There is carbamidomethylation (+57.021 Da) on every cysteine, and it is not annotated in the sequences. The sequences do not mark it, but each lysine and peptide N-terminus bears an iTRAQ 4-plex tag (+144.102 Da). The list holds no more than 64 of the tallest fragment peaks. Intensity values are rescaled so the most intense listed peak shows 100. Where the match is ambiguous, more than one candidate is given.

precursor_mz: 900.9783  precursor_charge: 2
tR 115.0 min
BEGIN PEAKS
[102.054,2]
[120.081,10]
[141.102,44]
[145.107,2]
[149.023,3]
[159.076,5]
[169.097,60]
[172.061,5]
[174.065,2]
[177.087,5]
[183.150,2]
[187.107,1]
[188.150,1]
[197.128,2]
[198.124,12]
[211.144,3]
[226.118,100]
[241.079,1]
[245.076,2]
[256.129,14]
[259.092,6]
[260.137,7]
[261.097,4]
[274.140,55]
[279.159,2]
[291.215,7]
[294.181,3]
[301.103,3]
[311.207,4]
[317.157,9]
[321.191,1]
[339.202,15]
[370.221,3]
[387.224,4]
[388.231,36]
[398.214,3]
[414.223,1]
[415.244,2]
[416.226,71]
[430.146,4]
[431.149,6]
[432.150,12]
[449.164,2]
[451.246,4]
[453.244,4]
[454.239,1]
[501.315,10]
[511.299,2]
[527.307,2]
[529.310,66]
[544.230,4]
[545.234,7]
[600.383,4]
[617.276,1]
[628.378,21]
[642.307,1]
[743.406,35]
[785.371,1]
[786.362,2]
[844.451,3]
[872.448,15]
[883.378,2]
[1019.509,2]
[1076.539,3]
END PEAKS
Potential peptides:
* DGVLVDEFGLPQIPAS, very high, 99%
Modifications: only the fixed ones
Elemental formula: C79[13C]3H129N18[15N]O26
Explained intensity: 85%
Bond coverage: 12 of 15
Measured neutral mass: 1799.942 Da
Residues the ladder does not order: L10-Q12, A15-S16
Peak identities: 177.087 (y2), 274.140 (y3), 387.224 (y4), 260.137 (b1), 317.157 (b2), 416.226 (b3), 529.310 (b4), 628.378 (b5), 743.406 (b6), 872.448 (b7), 1019.509 (b8), 1076.539 (b9), 159.076 (y2-H2O), 256.129 (y3-H2O), 398.214 (b3-H2O), 511.299 (b4-H2O), 388.231 (a3), 501.315 (a4), 600.383 (a5), 844.451 (a7), 141.102 (int PA-CO), 169.097 (int PA), 183.150 (int LP-CO), 198.124 (int PQ-CO), 211.144 (int LP), 226.118 (int PQ), 245.076 (int DE), 339.202 (int LPQ), 449.164 (int DEFG), 102.054 (imm E), 120.081 (imm F)

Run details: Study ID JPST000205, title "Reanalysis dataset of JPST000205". The sample was sourced from Homo sapiens. Sample details: strain: HCT116; material: cells; health: colorectal cancer; itraq mix: metastatic clone (116, 117) vs non-metastatic parent clone (114, 115). The protease here was trypsin. Spectra were acquired on LTQ Orbitrap Velos.